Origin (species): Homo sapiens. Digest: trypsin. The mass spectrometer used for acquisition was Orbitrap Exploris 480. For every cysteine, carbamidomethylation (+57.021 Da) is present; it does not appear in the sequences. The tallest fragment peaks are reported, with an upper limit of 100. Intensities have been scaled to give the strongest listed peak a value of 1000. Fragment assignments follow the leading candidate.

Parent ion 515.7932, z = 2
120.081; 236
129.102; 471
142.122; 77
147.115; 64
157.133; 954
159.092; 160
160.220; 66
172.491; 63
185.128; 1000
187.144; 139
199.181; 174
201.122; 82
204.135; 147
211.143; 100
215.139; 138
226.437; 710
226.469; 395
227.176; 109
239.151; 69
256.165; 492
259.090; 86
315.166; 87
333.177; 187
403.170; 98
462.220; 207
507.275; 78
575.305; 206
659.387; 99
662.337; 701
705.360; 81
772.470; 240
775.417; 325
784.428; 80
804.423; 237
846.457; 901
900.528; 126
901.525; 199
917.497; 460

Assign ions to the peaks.
y1-H2O 129.102; y1 147.115; a2 157.133; b2 185.128; internal LS 201.122; y2 204.135; b3 256.165; y3-H2O 315.166; y3 333.177; y4 462.220; precursor-NH3++ 507.275; y5 575.305; y6 662.337; y7 775.417; y8 846.457; y9 917.497

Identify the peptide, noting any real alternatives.
- LAALSIEEGK | almost certain, 99%